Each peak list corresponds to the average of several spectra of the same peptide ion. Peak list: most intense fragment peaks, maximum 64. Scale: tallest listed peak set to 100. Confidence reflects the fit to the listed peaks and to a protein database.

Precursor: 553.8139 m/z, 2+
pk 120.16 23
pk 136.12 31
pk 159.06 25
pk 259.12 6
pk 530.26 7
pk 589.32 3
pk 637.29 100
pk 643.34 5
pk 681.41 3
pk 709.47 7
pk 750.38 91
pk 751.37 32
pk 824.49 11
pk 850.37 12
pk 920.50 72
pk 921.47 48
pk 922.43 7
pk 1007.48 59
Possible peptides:
#1 VSGLLFVSER (90%)
Modified residues: none; Monoisotopic mass: 1105.6132 Da; Stretches of unproven order: G3-L4, F6-R10
Fragment ions: imm F (120.16) | a2 (159.06) | a6 (589.32) | y5 (637.29) | y6 (750.38) | y6 13C (751.37) | y8 (920.50) | y8 13C (921.47) | y9 (1007.48)

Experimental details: The sample was prepared from Zea mays. Fragmentation type: HCD. MS2 resolution: low (0.5 m/z tolerance).